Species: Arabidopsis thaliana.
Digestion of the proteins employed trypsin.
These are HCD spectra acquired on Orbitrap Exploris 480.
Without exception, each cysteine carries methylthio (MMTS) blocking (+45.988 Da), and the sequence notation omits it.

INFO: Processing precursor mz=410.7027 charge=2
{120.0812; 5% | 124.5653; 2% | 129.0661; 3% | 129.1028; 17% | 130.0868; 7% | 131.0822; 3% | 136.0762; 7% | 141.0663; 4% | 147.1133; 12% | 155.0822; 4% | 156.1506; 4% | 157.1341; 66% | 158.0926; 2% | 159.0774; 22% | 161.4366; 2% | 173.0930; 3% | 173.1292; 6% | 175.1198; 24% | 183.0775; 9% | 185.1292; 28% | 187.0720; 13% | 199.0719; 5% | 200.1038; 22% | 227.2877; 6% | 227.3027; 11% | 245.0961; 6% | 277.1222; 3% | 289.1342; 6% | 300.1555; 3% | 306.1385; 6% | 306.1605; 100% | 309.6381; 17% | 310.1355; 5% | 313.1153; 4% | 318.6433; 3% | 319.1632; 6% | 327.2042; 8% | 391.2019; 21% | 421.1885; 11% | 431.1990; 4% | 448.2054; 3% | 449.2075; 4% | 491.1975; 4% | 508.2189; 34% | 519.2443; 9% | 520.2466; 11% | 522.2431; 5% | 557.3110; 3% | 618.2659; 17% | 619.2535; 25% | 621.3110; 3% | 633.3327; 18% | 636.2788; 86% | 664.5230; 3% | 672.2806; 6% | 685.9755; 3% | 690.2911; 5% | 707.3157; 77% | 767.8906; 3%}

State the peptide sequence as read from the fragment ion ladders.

From precursor m/z 410.7027 and charge 2+, the neutral mass comes to 819.391 Da.

y series, C-terminal residue first, counted from water plus a proton (19.018):
y1 175.1198: +156.1020 = R
y2 306.1605: +131.0407 = M
y3 421.1885: +115.0280 = D
y4 508.2189: +87.0304 = S
y5 636.2788: +128.0599 = Q
y6 707.3157: +71.0369 = A
From the last y ion to the intact peptide (MH+): 113.08 = L/I

The matching peptide is LAQSDMR; 819.391 Da is its calculated mass. Note that the steps do not separate L from I.

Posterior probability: 0.99
Fragment annotation:
- a2, 157.1341
- y1-NH3, 158.0926
- y1, 175.1198
- b2, 185.1292
- int(AQ), 200.1038
- y2-NH3, 289.1342
- y2, 306.1605
- y5-H2O(2+), 309.6381
- y5(2+), 318.6433
- y3, 421.1885
- y4-NH3, 491.1975
- y4, 508.2189
- y5-H2O, 618.2659
- y5-NH3, 619.2535
- y5, 636.2788
- y6-NH3, 690.2911
- y6, 707.3157